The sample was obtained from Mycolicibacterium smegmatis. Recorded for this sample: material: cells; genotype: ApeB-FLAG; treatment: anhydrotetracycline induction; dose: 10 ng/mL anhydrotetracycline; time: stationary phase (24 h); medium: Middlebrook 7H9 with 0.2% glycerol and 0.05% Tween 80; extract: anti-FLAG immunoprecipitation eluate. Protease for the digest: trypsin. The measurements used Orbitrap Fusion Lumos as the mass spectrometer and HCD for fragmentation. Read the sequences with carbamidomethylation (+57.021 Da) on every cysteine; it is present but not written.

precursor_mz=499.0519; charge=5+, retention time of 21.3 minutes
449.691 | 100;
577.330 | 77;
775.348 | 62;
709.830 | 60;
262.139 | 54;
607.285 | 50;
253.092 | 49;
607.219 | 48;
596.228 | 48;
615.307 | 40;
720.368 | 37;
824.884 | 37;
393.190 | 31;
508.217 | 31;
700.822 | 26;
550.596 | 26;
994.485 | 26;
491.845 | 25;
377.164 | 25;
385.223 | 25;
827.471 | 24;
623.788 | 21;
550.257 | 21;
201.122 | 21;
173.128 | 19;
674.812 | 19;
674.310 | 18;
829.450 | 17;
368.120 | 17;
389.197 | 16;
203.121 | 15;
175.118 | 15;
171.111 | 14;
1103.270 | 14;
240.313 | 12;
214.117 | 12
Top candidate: INRTGTTVVMATHDHHIVDSMR - 0.99
PTMs: none; Precursor error: +0.4 ppm; Share of listed intensity explained: 42%; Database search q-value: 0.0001; Protein match: Cell division ATP-binding protein FtsE (ftsE, A0QU61); Protein positions: 184-205; Neutral mass: 2490.223 Da
Ion assignments: [(175.118, "y1"), (393.190, "y3"), (508.217, "y4"), (607.285, "y5"), (720.368, "y6"), (994.485, "y8"), (623.788, "y10²⁺"), (674.310, "y11²⁺"), (709.830, "y12²⁺"), (775.348, "y13²⁺"), (824.884, "y14²⁺"), (550.257, "y14³⁺"), (700.822, "y12-H2O²⁺"), (550.596, "y14³⁺ iso1"), (674.812, "y11²⁺ iso1")]